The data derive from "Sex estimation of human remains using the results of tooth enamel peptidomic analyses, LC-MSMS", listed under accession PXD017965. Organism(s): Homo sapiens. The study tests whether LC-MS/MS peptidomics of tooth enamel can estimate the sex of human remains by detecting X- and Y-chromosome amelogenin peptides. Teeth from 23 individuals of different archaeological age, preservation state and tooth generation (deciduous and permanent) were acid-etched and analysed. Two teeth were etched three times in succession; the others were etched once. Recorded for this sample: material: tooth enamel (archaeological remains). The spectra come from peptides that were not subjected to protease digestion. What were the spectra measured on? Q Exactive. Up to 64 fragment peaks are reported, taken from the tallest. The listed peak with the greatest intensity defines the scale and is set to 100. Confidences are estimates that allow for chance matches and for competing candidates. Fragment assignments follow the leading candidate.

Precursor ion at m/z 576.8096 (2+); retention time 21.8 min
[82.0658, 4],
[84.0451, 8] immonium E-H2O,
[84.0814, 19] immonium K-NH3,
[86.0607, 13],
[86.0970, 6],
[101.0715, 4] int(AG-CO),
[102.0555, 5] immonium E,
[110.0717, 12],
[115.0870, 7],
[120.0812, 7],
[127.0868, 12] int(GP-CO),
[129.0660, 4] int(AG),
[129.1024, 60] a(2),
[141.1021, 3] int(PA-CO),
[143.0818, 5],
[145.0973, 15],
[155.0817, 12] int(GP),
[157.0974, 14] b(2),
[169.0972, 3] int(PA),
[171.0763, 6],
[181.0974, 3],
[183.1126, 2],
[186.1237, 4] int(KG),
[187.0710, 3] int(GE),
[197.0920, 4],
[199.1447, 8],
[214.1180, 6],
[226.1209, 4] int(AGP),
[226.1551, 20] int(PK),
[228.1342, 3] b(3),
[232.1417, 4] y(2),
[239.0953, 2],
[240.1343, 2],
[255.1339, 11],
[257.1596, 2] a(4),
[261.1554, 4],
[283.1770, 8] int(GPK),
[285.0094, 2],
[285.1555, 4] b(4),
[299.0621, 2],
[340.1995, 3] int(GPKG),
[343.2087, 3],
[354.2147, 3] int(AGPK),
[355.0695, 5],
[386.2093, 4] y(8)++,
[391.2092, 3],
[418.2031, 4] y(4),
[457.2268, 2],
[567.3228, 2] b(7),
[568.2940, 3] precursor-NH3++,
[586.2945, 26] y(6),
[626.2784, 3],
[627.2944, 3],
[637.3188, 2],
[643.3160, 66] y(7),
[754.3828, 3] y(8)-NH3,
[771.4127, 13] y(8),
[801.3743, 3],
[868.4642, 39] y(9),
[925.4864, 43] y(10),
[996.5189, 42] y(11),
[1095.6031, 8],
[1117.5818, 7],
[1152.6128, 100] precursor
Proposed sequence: GVAGPKGPAGERG (almost certain)
Modified residues: none | Formula: C48H81N17O16 | Monoisotopic mass: 1151.6047 Da | Mass error: -0.1 ppm | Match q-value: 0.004 | Taxon: Homo sapiens | Neutral mass: 1151.605 Da | Order not fixed by the main ion series: G1-V2, P8-A9, G10-E11, R12-G13